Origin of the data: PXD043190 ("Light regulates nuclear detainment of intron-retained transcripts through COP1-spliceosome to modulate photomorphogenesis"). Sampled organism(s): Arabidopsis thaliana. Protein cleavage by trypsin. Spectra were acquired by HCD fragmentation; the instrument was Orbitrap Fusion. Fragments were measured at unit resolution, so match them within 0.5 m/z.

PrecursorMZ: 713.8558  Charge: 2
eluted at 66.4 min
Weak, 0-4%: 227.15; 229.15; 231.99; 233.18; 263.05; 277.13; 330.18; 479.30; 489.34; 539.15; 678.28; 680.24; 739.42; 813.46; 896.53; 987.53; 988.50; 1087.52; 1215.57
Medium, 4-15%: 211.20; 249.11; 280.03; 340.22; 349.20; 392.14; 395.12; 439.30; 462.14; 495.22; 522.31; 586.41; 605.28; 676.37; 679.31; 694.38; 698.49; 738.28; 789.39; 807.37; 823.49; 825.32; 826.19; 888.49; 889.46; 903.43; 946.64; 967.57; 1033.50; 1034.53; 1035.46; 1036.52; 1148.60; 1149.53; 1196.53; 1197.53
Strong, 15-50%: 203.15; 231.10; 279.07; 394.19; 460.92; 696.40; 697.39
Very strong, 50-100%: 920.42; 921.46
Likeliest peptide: MVYLPEGDFLSR - very high
PTMs: none | Elemental formula: C65H99N15O19S | Theoretical neutral mass: 1425.6962 Da | Explained intensity: 53% | Backbone bonds with an ion: 6 of 11 | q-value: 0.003 | Precursor neutral mass: 1425.697 Da | Termini: one end was not made by the enzyme | Order not fixed by the main ion series: M1-V2, G7-D8, F9-R12
Identified fragments: 920.42 -> y(8) | 921.46 -> y(8) isotope | 231.10 -> b(2) | 394.19 -> b(3) | 203.15 -> a(2) | 460.92 -> y(8)^2+ | 1196.53 -> y(10) | 1035.46 -> b(9)-NH3 | 1197.53 -> y(10) isotope | 1033.50 -> y(9) | 522.31 -> y(4) | 694.38 -> y(6) | 395.12 -> b(3) isotope | 1036.52 -> b(9)-NH3 isotope | 823.49 -> y(7) | 586.41 -> b(5)-H2O | 903.43 -> y(8)-NH3 | 676.37 -> y(6)-H2O | 479.30 -> a(4) | 489.34 -> b(4)-H2O